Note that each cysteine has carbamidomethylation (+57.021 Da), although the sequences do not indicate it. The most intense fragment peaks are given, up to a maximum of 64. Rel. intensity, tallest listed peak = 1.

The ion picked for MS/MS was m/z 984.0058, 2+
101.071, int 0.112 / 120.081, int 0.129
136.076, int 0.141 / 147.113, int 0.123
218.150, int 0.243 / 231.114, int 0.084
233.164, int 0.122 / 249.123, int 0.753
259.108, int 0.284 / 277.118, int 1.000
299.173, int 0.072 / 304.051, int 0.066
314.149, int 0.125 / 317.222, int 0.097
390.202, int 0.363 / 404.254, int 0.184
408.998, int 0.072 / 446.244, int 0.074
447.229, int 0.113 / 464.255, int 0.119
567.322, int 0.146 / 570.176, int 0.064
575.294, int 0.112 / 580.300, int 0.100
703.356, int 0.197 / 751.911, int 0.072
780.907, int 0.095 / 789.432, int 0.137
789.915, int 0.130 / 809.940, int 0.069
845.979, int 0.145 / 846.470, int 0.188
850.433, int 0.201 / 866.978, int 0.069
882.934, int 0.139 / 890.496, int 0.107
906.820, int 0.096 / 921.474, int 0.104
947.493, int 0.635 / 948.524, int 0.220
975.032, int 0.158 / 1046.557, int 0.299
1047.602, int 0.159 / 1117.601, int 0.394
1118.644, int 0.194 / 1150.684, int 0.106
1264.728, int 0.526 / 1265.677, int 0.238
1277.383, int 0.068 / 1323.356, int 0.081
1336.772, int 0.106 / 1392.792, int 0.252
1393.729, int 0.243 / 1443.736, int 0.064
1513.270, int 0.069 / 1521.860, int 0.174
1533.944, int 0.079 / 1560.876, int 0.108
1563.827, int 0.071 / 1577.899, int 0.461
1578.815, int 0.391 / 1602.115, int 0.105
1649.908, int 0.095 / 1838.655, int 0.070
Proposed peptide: [Acetyl]-SFIGQQFAVGSHVYSVAK
Conf.: very high, 99%
Modifications: acetylation on the N-terminus | Elemental formula: C91H135N23O26 | Monoisotopic mass: 1965.9949 Da | Mass error: +1.1 ppm | Intensity explained: 45% | Protein match: Phosphoglucomutase-like protein 5 (PGM5, Q15124) | Residues: 458-475 | Measured neutral mass: 1965.997 Da | Stretches of unproven order: S1-F2, Q5-F7, G10-V13
Fragment ions: 277.12 b2 | 249.12 a2 | 947.49 y9 | 1117.60 y11 | 390.20 b3 | 1046.56 y10 | 259.11 b2-H2O | 218.15 y2 | 404.25 y4 | 567.32 y5 | 136.08 immonium Y | 120.08 immonium F | 314.15 int(GQQ) | 147.11 y1 | 447.23 b4 | 101.07 immonium Q | 317.22 y3 | 780.91 y15-NH3(2+) | 299.17 int(IGQ)

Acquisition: The biological material was derived from Homo sapiens. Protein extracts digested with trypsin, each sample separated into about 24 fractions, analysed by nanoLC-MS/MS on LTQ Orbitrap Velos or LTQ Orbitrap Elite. The peptides result from digestion with trypsin. Fragmented by HCD.